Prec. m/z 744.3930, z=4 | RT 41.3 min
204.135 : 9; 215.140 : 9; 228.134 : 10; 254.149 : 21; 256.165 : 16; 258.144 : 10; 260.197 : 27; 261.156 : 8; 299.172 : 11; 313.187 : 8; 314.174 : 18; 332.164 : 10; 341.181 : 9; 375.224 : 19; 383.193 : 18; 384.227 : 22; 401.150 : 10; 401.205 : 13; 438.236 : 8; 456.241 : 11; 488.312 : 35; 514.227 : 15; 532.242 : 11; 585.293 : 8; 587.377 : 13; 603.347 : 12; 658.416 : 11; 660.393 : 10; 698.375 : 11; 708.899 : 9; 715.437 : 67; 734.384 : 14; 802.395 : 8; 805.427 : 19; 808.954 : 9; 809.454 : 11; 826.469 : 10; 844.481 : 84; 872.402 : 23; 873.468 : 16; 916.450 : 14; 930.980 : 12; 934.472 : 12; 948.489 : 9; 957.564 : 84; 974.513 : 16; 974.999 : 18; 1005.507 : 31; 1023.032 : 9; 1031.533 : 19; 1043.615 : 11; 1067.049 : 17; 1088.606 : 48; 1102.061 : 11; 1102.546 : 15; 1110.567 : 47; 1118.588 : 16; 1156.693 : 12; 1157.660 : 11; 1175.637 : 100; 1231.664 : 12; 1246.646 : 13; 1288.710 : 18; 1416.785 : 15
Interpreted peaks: 204.135 -> y2 +GK; 948.489 -> y9; 809.454 -> y15++; 974.999 -> y18++ +SDE; 1246.646 -> y24++; 256.165 -> b3 +AIA; 384.227 -> b4 +Q; 1023.032 -> y19-H2O++; 1102.061 -> y21-H2O++; 1102.546 -> y21-NH3++; 1005.507 -> b20-NH3++
Proposed peptide: AIAQVGTISANSDETVGK[+58.0055]LIAEAMDKVGK, very low
Precursor neutral mass: 2973.543 Da

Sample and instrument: Cleavage enzyme: trypsin. Fragmentation: HCD; instrument: Q Exactive.